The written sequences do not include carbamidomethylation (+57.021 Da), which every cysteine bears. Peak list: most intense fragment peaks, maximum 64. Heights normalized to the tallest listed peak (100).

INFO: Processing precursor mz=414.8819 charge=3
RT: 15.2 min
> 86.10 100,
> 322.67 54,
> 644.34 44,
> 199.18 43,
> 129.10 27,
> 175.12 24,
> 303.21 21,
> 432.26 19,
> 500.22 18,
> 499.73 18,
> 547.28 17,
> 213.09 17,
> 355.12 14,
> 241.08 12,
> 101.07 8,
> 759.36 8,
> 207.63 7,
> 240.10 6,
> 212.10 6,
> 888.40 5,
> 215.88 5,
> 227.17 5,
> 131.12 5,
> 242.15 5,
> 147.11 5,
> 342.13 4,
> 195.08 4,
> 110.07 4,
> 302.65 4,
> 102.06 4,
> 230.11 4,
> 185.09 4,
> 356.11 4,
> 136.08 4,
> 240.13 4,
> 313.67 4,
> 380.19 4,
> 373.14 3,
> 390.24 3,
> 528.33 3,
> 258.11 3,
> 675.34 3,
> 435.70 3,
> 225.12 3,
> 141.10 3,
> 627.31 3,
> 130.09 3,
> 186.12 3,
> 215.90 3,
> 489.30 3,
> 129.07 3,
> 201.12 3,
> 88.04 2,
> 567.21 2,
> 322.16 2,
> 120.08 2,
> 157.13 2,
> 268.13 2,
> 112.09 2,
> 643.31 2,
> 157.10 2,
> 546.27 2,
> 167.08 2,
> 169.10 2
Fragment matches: [(86.10, "Imm-L/I"), (88.04, "Imm-D"), (101.07, "Imm-Q"), (102.06, "Imm-E"), (112.09, "Imm-R-NH3"), (175.12, "y1"), (185.09, "internal DP-CO"), (199.18, "a2"), (207.63, "y3-H2O++"), (213.09, "internal DP"), (227.17, "b2"), (230.11, "internal QE-CO"), (240.10, "internal QE-H2O"), (242.15, "internal IQ"), (258.11, "internal QE"), (303.21, "y2"), (313.67, "y5-H2O++"), (322.67, "y5++"), (342.13, "internal EDP"), (355.12, "internal QED-H2O"), (373.14, "internal QED"), (380.19, "y6++"), (432.26, "y3"), (435.70, "y7-H2O++"), (499.73, "y8-H2O++"), (500.22, "y8-NH3++"), (547.28, "y4"), (627.31, "y5-NH3"), (644.34, "y5"), (759.36, "y6"), (888.40, "y7")]
Peptide call: LIQEDPDEKR (prob. 99%)
Mods: none | Matched intensity: 78% | Backbone bonds with an ion: 8 of 9 | Protein match: 26S proteasome non ATPase regulatory subunit 12 (EmuJ_000421800, A0A068Y1P4) | Protein positions: 245-254 | Organism: Echinococcus multilocularis | Measured neutral mass: 1241.624 Da

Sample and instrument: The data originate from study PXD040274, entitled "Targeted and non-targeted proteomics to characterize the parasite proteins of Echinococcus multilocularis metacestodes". Sample species: Echinococcus multilocularis. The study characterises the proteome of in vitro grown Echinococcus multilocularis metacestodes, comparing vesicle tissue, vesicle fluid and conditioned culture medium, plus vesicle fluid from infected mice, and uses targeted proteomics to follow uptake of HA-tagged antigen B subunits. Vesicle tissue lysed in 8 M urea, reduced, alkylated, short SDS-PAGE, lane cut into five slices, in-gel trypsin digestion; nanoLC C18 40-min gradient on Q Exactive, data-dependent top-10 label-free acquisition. Experimental condition: material: metacestode vesicle tissue; method: nanoLC C18, Q Exactive, data-dependent label-free. Digestion was done with trypsin. Fragmentation: HCD.